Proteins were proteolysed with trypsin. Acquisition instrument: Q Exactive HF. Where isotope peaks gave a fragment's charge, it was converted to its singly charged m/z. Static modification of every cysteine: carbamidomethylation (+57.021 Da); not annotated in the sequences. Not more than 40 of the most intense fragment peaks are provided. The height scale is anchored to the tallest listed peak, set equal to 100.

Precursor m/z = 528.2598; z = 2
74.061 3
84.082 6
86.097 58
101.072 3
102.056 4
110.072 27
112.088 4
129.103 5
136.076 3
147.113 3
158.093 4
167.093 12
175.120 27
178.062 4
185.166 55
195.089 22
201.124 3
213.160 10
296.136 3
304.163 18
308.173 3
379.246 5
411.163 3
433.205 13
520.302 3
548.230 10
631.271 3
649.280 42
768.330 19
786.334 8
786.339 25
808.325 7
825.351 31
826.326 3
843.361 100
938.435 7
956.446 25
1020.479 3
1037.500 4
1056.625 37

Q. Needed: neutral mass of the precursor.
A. 1054.505 Da = 2 × (m/z − 1.00728).

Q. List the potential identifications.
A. VIGHTDEER
Confidence: 0.99
Alternative assignments: none found

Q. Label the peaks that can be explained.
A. immonium T at 74.061, immonium L/I at 86.097, immonium E at 102.056, immonium H at 110.072, immonium R-NH3 at 112.088, y1-NH3 at 158.093, int. GH-CO at 167.093, y1 at 175.120, a2 at 185.166, int. GH at 195.089, b2 at 213.160, int. GHT at 296.136, y2 at 304.163, int. IGH at 308.173, int. GHTD at 411.163, y3 at 433.205, y4 at 548.230, y5-H2O at 631.271, y5 at 649.280, y6-H2O at 768.330, y6 at 786.339, y7-H2O at 825.351, y7 at 843.361, y8-H2O at 938.435, y8 at 956.446

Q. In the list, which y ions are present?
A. y1, y2, y3, y4, y5, y6, y7 and y8.

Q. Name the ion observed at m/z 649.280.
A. The peak at m/z 649.280 is the ion y5, which here means the last 5 residues (TDEER), charge 1+.